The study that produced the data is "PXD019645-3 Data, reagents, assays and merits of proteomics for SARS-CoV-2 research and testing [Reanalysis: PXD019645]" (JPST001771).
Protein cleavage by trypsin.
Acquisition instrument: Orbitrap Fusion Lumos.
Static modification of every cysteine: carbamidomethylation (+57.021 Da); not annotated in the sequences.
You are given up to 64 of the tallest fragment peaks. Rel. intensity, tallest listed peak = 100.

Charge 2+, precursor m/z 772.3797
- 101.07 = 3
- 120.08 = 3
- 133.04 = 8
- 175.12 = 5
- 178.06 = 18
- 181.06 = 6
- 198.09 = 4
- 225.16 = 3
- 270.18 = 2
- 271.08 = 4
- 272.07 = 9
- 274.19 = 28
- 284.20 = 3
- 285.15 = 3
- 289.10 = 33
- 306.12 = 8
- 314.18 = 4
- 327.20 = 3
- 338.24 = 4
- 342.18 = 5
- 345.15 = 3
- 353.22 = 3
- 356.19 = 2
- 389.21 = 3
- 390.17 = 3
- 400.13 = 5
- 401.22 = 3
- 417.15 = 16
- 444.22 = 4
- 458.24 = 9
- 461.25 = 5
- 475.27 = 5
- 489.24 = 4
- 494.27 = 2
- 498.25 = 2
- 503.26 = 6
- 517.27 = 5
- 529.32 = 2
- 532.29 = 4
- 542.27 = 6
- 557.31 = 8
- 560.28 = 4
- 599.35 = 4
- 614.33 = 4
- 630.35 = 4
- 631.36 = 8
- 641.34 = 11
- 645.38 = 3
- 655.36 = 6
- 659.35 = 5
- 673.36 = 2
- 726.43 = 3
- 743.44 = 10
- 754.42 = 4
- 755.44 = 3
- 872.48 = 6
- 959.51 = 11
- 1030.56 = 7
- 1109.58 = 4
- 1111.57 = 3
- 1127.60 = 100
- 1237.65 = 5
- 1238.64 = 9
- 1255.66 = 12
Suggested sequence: CQQPASELLQDVR 99%
Molecular formula: C63H106N20O23S
Calculated mass: 1542.7460 Da
Matched intensity: 59%
Cleavages seen: 10 of 12
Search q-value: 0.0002
Measured neutral mass: 1542.745 Da
Fragment annotation: 175.12 is y1; 274.19 is y2; 389.21 is y3; 517.27 is y4; 630.35 is y5; 743.44 is y6; 872.48 is y7; 959.51 is y8; 1127.60 is y10; 1255.66 is y11; 289.10 is b2; 417.15 is b3; 1109.58 is y10-18; 1237.65 is y11-18; 1238.64 is y11-17; 271.08 is b2-18; 272.07 is b2-17; 400.13 is b3-17; 133.04 is a1; 498.25 is internal PASEL; 101.07 is imm Q